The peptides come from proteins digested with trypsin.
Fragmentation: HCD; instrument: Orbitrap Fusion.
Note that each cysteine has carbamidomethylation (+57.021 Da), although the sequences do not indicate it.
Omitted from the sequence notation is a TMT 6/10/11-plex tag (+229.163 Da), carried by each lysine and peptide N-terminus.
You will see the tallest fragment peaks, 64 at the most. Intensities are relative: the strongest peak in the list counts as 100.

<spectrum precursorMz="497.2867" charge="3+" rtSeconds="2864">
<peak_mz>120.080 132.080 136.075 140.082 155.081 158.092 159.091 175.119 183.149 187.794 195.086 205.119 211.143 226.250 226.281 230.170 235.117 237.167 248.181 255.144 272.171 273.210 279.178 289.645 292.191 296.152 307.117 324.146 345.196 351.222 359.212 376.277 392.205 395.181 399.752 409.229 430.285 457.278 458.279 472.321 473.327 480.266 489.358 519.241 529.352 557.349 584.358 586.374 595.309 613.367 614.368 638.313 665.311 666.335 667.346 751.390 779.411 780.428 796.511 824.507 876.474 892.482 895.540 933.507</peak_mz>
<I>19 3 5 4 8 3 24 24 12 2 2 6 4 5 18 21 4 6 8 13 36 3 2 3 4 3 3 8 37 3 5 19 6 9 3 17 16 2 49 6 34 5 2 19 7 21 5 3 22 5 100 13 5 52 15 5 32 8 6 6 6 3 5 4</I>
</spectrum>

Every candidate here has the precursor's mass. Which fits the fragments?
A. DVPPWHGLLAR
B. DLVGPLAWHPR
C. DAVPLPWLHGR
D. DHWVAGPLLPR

Answer: B

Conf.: almost certain
Peak assignments: 155.081 internal-GP, 158.092 y_1-NH3, 159.091 imm W, 175.119 y_1, 183.149 internal-PL-CO, 205.119 y_3++, 211.143 internal-PL, 230.170 intact tag, 235.117 internal-HP, 255.144 y_2-NH3, 272.171 y_2, 289.645 y_4-NH3++, 296.152 internal-WH-CO, 324.146 internal-WH, 345.196 b_1, 392.205 y_3-NH3, 395.181 internal-AWH, 409.229 y_3, 430.285 a_2, 458.279 b_2, 529.352 a_3, 557.349 b_3, 586.374 a_4, 595.309 y_4, 614.368 b_4, 796.511 a_6, 824.507 b_6, 876.474 y_7, 895.540 b_7, 933.507 y_8